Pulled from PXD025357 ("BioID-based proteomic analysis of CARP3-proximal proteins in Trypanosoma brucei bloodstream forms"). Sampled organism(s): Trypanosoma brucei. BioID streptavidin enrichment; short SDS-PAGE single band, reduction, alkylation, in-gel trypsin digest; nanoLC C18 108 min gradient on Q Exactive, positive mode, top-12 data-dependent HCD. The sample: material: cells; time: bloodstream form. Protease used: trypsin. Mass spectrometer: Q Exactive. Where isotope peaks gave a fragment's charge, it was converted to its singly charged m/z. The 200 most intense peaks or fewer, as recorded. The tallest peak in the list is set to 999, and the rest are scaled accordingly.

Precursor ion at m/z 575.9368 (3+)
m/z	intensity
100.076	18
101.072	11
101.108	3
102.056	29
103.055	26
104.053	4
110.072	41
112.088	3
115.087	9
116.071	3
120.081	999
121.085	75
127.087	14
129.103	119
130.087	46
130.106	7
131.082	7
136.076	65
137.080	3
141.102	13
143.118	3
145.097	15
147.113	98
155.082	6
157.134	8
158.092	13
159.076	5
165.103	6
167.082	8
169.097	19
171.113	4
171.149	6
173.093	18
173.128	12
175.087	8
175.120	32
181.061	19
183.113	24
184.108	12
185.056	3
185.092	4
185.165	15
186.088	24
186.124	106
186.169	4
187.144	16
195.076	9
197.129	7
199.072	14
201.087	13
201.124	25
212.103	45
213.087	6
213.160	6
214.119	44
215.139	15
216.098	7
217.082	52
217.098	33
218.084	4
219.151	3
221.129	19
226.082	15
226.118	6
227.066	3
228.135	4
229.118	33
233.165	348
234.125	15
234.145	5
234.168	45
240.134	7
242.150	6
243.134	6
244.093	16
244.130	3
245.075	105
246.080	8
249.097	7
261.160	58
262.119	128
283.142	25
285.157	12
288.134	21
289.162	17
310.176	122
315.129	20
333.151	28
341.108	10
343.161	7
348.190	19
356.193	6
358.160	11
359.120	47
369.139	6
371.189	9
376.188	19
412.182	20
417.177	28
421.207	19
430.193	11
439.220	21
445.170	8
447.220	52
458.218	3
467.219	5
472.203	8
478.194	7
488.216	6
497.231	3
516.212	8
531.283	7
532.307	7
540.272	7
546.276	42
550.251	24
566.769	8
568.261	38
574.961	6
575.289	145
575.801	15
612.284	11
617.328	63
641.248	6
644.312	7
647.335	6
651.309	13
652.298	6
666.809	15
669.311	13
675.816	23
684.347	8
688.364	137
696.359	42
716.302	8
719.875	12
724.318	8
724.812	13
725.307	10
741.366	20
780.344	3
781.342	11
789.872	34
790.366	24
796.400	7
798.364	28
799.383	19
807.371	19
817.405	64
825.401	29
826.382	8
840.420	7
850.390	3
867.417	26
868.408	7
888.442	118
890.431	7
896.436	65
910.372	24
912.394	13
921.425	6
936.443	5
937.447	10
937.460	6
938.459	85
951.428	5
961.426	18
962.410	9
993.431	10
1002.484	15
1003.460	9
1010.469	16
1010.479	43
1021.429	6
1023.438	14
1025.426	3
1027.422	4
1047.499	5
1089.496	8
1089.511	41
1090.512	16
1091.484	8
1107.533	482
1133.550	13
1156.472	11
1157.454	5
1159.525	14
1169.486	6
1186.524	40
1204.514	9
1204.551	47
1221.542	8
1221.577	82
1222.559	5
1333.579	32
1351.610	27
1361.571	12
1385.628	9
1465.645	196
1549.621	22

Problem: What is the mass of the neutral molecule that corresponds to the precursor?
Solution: That works out to 1724.789 Da: (m/z − 1.00728) × 3.

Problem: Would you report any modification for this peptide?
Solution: Negative.

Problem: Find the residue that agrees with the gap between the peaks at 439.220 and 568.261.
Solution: The peaks are 129.041 apart, matching glutamate (E) with residue mass 129.043.

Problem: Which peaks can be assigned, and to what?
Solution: 147.113 [y1]; 310.176 [y2]; 439.220 [y3]; 568.261 [y4]; 696.359 [y5]; 825.401 [y6]; 896.436 [y7]; 1010.479 [y8]; 1107.533 [y9]; 1221.577 [y10]; 675.816 [y11(2+)]; 1465.645 [y12]; 789.872 [y13(2+)]; 261.160 [b2]; 376.188 [b3]; 129.103 [y1-18]; 130.087 [y1-17]; 421.207 [y3-18]; 550.251 [y4-18]; 497.231 [y8-17(2+)]; 1204.551 [y10-17]; 666.809 [y11-18(2+)]; 724.318 [y12-18(2+)]; 724.812 [y12-17(2+)]; 781.342 [b13-18(2+)]; 233.165 [a2]; 348.190 [a3]; 158.092 [internal-NA-28]; 173.093 [internal-AE-28]; 184.108 [internal-NP-28]; 186.088 [internal-NA]; 201.087 [internal-AE]; 201.124 [internal-LD-28]; 212.103 [internal-NP]; 216.098 [internal-EN-28]; 217.082 [internal-DE-28]; 226.082 [internal-EN-18]; 227.066 [internal-DE-18]; 229.118 [internal-LD]; 244.093 [internal-EN]; 245.075 [internal-DE]; 283.142 [internal-PNA]; 315.129 [internal-NAE]; 341.108 [internal-DEN-18]; 358.160 [internal-LDE]; 359.120 [internal-DEN]; 412.182 [internal-PNAE]; 472.203 [internal-LDEN]; 101.108 [Imm-K]; 102.056 [Imm-E]; 120.081 [Imm-F]; 136.076 [Imm-Y]; 121.085 [Imm-F 13C]; 130.106 [y1-18 13C]; 137.080 [Imm-Y 13C]; 218.084 [internal-DE-28 13C]; 234.168 [a2 13C]; 246.080 [internal-DE 13C]; 725.307 [y12-17(2+) 13C]; 790.366 [y13(2+) 13C]

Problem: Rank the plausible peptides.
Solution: FLDENPNAEKEEYK
Est. probability: 99%

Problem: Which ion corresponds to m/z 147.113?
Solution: The peak at m/z 147.113 is y1: the last residue (K), charge 1+.